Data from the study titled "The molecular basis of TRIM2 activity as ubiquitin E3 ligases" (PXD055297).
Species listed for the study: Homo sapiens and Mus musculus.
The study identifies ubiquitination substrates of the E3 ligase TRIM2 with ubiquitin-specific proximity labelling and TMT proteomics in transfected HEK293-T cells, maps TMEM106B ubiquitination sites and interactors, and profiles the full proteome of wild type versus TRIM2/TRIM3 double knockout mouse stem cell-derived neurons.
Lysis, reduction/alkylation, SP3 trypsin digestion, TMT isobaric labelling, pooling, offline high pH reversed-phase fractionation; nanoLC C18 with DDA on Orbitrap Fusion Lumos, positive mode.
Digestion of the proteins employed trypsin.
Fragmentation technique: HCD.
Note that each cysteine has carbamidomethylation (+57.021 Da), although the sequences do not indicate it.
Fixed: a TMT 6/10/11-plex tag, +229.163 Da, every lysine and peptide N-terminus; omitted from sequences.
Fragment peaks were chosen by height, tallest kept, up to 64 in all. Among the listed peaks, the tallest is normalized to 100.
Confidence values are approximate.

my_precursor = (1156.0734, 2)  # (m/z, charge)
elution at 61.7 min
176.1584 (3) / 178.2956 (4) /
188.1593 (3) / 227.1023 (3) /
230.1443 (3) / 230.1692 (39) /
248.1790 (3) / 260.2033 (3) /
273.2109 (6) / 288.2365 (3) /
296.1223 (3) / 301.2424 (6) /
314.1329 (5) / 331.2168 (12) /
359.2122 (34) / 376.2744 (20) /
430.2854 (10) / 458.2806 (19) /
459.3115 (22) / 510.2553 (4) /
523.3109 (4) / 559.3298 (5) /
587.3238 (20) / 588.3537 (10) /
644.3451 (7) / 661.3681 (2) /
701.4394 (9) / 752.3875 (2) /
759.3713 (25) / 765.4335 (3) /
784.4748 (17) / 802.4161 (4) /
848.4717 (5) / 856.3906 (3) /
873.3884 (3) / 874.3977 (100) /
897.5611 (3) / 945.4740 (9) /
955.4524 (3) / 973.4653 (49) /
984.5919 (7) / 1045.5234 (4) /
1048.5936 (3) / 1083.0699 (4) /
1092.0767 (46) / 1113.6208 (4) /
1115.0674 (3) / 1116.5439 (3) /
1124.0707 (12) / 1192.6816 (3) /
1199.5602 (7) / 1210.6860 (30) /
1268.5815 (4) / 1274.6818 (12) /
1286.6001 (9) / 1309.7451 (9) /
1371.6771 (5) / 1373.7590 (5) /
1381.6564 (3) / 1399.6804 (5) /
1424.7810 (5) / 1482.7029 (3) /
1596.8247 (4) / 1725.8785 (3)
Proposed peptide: EVEGDDVPESIM[+15.9949]LEM[+15.9949]K
Est. probability: 99%
Modifications: oxidation on M12 and oxidation on M15; Calculated mass: 2310.1377 Da; Error: -2.3 ppm; Explained intensity: 71%; Backbone bonds with an ion: 13 of 15; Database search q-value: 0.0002; Observed mass: 2310.132 Da
Peak assignments:
176.1584 (3) = unknown / 178.2956 (4) = unknown /
188.1593 (3) = unknown / 227.1023 (3) = PE internal /
230.1443 (3) = unknown / 230.1692 (39) = cleaved tag /
248.1790 (3) = unknown / 260.2033 (3) = unknown /
273.2109 (6) = unknown / 288.2365 (3) = unknown /
296.1223 (3) = PES-H2O internal / 301.2424 (6) = unknown /
314.1329 (5) = PES internal / 331.2168 (12) = a1 /
359.2122 (34) = b1 / 376.2744 (20) = y1 /
430.2854 (10) = a2 / 458.2806 (19) = b2 /
459.3115 (22) = y2-CH4SO / 510.2553 (4) = unknown /
523.3109 (4) = y2 / 559.3298 (5) = a3 /
587.3238 (20) = b3 / 588.3537 (10) = y3-CH4SO /
644.3451 (7) = b4 / 661.3681 (2) = unknown /
701.4394 (9) = y4-CH4SO / 752.3875 (2) = unknown /
759.3713 (25) = b5 / 765.4335 (3) = y4 /
784.4748 (17) = unknown / 802.4161 (4) = unknown /
848.4717 (5) = y5-CH4SO / 856.3906 (3) = b6-H2O /
873.3884 (3) = unknown / 874.3977 (100) = b6 /
897.5611 (3) = unknown / 945.4740 (9) = a7 /
955.4524 (3) = b7-H2O / 973.4653 (49) = b7 /
984.5919 (7) = unknown / 1045.5234 (4) = unknown /
1048.5936 (3) = y7-CH4SO / 1083.0699 (4) = unknown /
1092.0767 (46) = unknown / 1113.6208 (4) = unknown /
1115.0674 (3) = unknown / 1116.5439 (3) = unknown /
1124.0707 (12) = prec-CH4SO 2+ / 1192.6816 (3) = unknown /
1199.5602 (7) = b9 / 1210.6860 (30) = unknown /
1268.5815 (4) = b10-H2O / 1274.6818 (12) = y9-CH4SO /
1286.6001 (9) = b10 / 1309.7451 (9) = unknown /
1371.6771 (5) = a11 / 1373.7590 (5) = y10-CH4SO /
1381.6564 (3) = b11-H2O / 1399.6804 (5) = b11 /
1424.7810 (5) = unknown / 1482.7029 (3) = unknown /
1596.8247 (4) = unknown / 1725.8785 (3) = unknown